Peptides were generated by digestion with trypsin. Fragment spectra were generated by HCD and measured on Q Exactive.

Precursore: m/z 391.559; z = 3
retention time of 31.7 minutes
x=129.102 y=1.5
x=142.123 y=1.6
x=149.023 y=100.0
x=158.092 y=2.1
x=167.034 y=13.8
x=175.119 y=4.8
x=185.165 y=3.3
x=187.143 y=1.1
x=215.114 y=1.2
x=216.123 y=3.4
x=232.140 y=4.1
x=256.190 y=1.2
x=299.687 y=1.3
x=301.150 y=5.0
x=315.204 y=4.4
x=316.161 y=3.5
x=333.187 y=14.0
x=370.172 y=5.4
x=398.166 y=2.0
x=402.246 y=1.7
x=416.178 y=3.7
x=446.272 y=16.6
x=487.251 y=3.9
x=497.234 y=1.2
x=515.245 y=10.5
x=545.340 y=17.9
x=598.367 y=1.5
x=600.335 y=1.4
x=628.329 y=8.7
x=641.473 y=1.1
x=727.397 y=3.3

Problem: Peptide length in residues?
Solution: The peptide is 11 residues long.

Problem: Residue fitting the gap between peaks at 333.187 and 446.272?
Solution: Spacing 113.085 -> leucine or isoleucine (L/I), residue mass 113.084.

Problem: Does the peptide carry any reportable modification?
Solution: The answer is no.

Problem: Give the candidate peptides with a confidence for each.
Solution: KGDDVIVITGR [near certain, 99%]

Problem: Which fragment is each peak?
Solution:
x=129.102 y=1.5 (none)
x=142.123 y=1.6 (none)
x=149.023 y=100.0 (none)
x=158.092 y=2.1 (y1-NH3)
x=167.034 y=13.8 (none)
x=175.119 y=4.8 (y1)
x=185.165 y=3.3 (none)
x=187.143 y=1.1 (none)
x=215.114 y=1.2 (y2-NH3)
x=216.123 y=3.4 (none)
x=232.140 y=4.1 (y2)
x=256.190 y=1.2 (none)
x=299.687 y=1.3 (none)
x=301.150 y=5.0 (b3)
x=315.204 y=4.4 (none)
x=316.161 y=3.5 (y3-NH3)
x=333.187 y=14.0 (y3)
x=370.172 y=5.4 (none)
x=398.166 y=2.0 (b4-H2O)
x=402.246 y=1.7 (none)
x=416.178 y=3.7 (b4)
x=446.272 y=16.6 (y4)
x=487.251 y=3.9 (a5)
x=497.234 y=1.2 (b5-H2O)
x=515.245 y=10.5 (b5)
x=545.340 y=17.9 (y5)
x=598.367 y=1.5 (none)
x=600.335 y=1.4 (a6)
x=628.329 y=8.7 (b6)
x=641.473 y=1.1 (none)
x=727.397 y=3.3 (b7)

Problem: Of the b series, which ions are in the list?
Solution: b3, b4, b5, b6 and b7.

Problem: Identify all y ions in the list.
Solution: y1, y2, y3, y4 and y5.

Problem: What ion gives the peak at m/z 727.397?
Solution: m/z 727.397 is identified as b7, representing the first 7 residues (KGDDVIV), charge 1+.